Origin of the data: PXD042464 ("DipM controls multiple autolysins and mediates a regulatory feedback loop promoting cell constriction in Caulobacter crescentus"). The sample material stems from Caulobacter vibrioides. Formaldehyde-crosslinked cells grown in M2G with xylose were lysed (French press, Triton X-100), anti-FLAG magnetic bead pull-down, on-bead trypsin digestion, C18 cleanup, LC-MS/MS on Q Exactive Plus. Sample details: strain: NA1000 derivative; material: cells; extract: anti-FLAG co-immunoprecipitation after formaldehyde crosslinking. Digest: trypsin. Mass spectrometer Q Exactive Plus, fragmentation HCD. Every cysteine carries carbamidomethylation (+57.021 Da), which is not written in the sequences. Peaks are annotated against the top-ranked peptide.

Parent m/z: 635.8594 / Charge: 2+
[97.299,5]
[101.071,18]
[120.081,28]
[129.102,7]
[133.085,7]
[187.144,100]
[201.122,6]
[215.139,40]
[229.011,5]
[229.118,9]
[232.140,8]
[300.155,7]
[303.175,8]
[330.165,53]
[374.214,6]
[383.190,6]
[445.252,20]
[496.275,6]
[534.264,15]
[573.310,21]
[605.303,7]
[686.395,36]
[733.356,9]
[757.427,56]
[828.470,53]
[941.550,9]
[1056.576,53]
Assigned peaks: 101.071 = imm(Q), 187.144 = a2, 201.122 = int. LD-28, 215.139 = b2, 229.118 = int. LD, 232.140 = y2, 300.155 = int. DLA, 303.175 = y3, 330.165 = b3, 374.214 = y4, 445.252 = y5, 496.275 = b5-18, 573.310 = y6, 686.395 = y7, 757.427 = y8, 828.470 = y9, 941.550 = y10, 1056.576 = y11
Proposed sequence: TLDLAAIQAAAGR
Assignment confidence: 99%
Elemental formula: C54H95N17O18
Calculated monoisotopic mass: 1269.7041 Da
Mass error: +0.1 ppm
Share of listed intensity explained: 85%
Backbone bonds with an ion: 10 of 12
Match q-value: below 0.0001
From protein: L-threonine dehydratase catabolic TdcB (CCNA_03750, A0A0H3CE74)
Location: 2-14
Residues the ladder does not order: T1-L2, G12-R13